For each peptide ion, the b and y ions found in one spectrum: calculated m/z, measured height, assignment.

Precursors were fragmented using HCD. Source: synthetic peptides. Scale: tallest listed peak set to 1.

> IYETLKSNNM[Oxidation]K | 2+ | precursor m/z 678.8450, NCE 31
277.1547=1.00 [b2] 622.3030=0.94 [y10++] 737.3610=0.84 [y6] 951.4928=0.74 [y8] 540.7713=0.62 [y9++] 1080.5354=0.62 [y9]
609.2661=0.52 [y5] 406.1973=0.50 [b3] 147.1128=0.48 [y1] 476.2500=0.48 [y8++] 850.4451=0.48 [y7] 507.2449=0.30 [b4]
522.2341=0.18 [y4]

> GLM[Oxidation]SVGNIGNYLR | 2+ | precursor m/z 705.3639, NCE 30
906.4792=1.00 [y8] 622.3307=0.34 [y5] 1092.5796=0.34 [y10] 1005.5476=0.15 [y9] 318.1482=0.12 [b3] 849.4577=0.12 [y7]
735.4148=0.11 [y6] 171.1128=0.06 [b2] 175.1190=0.06 [y1] 405.1802=0.06 [b4] 451.2664=0.05 [y3] 288.2030=0.04 [y2]
565.3093=0.04 [y4] 620.3112=0.04 [y11++] 788.3971=0.03 [b8] 504.2487=0.02 [b5] 1239.6150=0.02 [y11]

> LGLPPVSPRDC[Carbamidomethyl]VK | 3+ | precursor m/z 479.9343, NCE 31
577.8030=1.00 [y10++] 529.2766=0.40 [y9++] 1057.5459=0.08 [y9] 171.1128=0.06 [b2] 861.4247=0.04 [y7] 662.8557=0.03 [y12++]
960.4931=0.03 [y8] 147.1128=0.02 [y1] 284.1969=0.02 [b3] 406.2119=0.02 [y3] 480.7502=0.02 [y8++] 634.3450=0.02 [y11++]
774.3927=0.02 [y6] 431.2160=0.01 [y7++]

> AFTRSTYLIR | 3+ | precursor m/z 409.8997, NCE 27
505.2931=1.00 [y8++] 578.8273=0.40 [y9++] 401.2871=0.14 [y3] 288.2030=0.07 [y2] 564.3504=0.07 [y4] 175.1190=0.06 [y1]
219.1128=0.04 [b2] 664.3413=0.04 [b6] 454.7693=0.03 [y7++] 752.4301=0.03 [y6] 827.4046=0.02 [b7]

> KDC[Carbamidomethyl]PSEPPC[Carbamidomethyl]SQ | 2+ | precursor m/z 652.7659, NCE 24
588.2446=1.00 [y5] 717.2872=0.80 [y6] 234.1084=0.20 [y2] 147.0764=0.14 [y1] 1071.4233=0.13 [b9] 404.1598=0.07 [b3]
901.3720=0.06 [y8] 1158.4554=0.06 [b10] 491.1919=0.04 [y4] 579.7313=0.04 [b10++] 814.3400=0.04 [b7] 407.6736=0.02 [b7++]

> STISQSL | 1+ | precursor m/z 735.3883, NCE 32
189.0870=1.00 [b2] 389.2031=0.90 [b4] 302.1711=0.57 [b3] 434.2245=0.57 [y4] 132.1019=0.43 [y1] 219.1339=0.40 [y2]